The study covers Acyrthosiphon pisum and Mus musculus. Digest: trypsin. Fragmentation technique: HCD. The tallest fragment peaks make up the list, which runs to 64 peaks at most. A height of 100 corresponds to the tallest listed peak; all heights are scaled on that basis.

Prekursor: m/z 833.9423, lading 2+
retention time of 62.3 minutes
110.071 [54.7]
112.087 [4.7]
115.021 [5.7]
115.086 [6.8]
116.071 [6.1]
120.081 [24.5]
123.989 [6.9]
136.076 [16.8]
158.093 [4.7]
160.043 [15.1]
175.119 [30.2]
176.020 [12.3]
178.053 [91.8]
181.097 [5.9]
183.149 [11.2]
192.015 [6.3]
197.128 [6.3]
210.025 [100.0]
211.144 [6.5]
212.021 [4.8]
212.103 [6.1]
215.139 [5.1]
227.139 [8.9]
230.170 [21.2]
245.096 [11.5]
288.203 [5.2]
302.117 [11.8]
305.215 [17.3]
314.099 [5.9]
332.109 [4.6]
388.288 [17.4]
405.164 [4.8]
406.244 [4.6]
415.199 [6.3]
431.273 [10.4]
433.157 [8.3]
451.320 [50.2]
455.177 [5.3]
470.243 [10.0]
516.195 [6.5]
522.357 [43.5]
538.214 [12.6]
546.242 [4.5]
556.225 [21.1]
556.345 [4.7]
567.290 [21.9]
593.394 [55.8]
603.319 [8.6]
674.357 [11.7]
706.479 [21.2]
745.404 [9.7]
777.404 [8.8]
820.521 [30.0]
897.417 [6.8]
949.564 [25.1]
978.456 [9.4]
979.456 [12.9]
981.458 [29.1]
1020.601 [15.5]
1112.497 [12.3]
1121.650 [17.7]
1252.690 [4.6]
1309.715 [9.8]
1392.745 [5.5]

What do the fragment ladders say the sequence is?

The neutral mass is 1665.870 Da for the 2+ precursor at m/z 833.9423.

y series, read from the C-terminus, beginning at water plus a proton (19.018):
y1 451.320: +432.302 = K(+304.21)
y2 522.357: +71.037 = A
y3 593.394: +71.037 = A
y4 706.479: +113.085 = L/I
y5 820.521: +114.042 = N
y6 949.564: +129.043 = E
y7 1020.601: +71.037 = A
y8 1121.650: +101.049 = T
y9 1252.690: +131.040 = M
y10 1309.715: +57.025 = G
What remains between the final y ion and the whole peptide (MH+)? 357.16 = a gap that this step does not resolve

b ladder, starting at 1.007 for a proton, read from the N-terminus:
b2 211.144: +210.137 = possibly L/I + P (order not shown)
b4 415.199: +204.055 = possibly G + M(+15.99) (order not shown)
b5 546.242: +131.043 = M

b 211.144 plus y 1309.715 differs from the neutral mass plus two protons by 147.03 = M(+15.99)

That gives <210.137>M[+15.9949]GMTAENLAAK[+304.2071]; these steps do not settle the rest. Mass does not tell L from I, so L stands for either.

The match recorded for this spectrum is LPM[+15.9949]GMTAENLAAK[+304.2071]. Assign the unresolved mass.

LP weighs 210.137, for the gap of 210.137.
Its calculated mass is 1665.875 Da, and the precursor gives 1665.870.

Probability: 0.90
Other possibilities: LP[+15.9949]MGMTAENLAAK[+304.2071] (0.10)
Fragment ions for the leading candidate: 593.394 y3, 451.320 y1, 522.357 y2, 820.521 y5, 949.564 y6, 706.479 y4, 1121.650 y8, 305.215 tag ion, 1020.601 y7, 302.117 int PM[+15.9949]G, 183.149 a2, 1309.715 y10, 745.404 y12-CH4SO²⁺, 777.404 y12²⁺, 433.157 int PM[+15.9949]GM, 897.417 b9-CH4SO, 211.144 b2, 415.199 b4, 1392.745 y11-CH4SO, 1252.690 y9, 546.242 b5